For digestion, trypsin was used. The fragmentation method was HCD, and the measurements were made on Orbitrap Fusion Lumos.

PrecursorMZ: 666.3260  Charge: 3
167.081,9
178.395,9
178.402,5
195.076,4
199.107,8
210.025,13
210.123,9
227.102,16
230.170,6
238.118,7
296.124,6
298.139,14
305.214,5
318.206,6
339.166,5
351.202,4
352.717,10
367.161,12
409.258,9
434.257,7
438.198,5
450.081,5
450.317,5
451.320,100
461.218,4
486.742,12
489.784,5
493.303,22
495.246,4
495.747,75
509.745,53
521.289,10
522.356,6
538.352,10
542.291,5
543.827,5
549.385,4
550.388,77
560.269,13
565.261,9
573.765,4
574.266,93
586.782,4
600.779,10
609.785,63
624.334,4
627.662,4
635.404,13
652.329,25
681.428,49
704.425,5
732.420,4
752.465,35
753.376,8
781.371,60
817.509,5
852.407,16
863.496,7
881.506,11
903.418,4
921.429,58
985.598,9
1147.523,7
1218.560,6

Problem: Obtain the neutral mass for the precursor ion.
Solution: Multiplying (m/z − 1.00728) by 3 gives a neutral mass of 1995.956 Da.

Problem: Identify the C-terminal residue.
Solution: K = lysine.

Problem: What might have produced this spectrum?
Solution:
- [TMTpro]-ESMEAS[Phospho]PEAMVK[TMTpro] 99%

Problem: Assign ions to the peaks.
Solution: 199.107 = int(PE-CO) | 227.102 = int(PE) | 298.139 = int(PEA) | 305.214 = cleaved tag | 434.257 = b1 | 451.320 = y1 | 489.784 = y6^2 | 521.289 = b2 | 550.388 = y2 | 624.334 = a3 | 652.329 = b3 | 681.428 = y3 | 752.465 = y4 | 753.376 = a4 | 781.371 = b4 | 852.407 = b5 | 863.496 = y5-H2O | 881.506 = y5 | 921.429 = b6-H3PO4 | 1147.523 = b8-H3PO4 | 1218.560 = b9-H3PO4